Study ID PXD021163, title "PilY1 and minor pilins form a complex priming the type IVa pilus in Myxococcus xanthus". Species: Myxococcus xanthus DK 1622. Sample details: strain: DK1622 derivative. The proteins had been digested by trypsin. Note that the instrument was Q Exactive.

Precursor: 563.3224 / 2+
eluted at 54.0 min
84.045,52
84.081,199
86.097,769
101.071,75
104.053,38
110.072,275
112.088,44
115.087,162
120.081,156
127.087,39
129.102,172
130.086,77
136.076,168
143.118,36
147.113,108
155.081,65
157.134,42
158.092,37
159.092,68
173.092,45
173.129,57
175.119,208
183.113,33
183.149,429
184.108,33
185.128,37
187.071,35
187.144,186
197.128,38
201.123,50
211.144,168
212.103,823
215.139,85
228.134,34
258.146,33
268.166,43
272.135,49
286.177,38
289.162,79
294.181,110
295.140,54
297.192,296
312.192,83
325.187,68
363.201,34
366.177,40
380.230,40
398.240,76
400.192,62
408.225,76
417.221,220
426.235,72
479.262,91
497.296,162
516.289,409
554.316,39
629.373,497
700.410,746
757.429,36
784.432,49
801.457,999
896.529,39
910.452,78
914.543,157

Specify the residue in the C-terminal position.
Arginine, symbol R.

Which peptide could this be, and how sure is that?
#1 GGPLTALVQNR: 99%

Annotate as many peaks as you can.
801.457  y7
212.103  b3
86.097  immonium L/I
700.410  y6
629.373  y5
183.149  internal PL-CO
516.289  y4
297.192  a4
417.221  y3
175.119  y1
187.144  internal LT-CO
211.144  internal PL
497.296  y9-H2O 2+
914.543  y8
294.181  internal PLT-H2O
479.262  b6-H2O
215.139  internal LT
312.192  internal PLT
289.162  y2
398.240  a5
408.225  b5-H2O
101.071  immonium Q
426.235  b5
325.187  b4
155.081  internal GP
400.192  y3-NH3
84.045  immonium Q-NH3
784.432  y7-NH3
272.135  y2-NH3
173.092  internal TA
112.088  immonium R-NH3
268.166  internal GPL
157.134  internal AL-CO
896.529  y8-H2O
127.087  internal GP-CO
554.316  parent-H2O 2+
197.128  internal LT-H2O
286.177  internal LTA
158.092  y1-NH3
185.128  internal AL
228.134  internal VQ
184.108  a3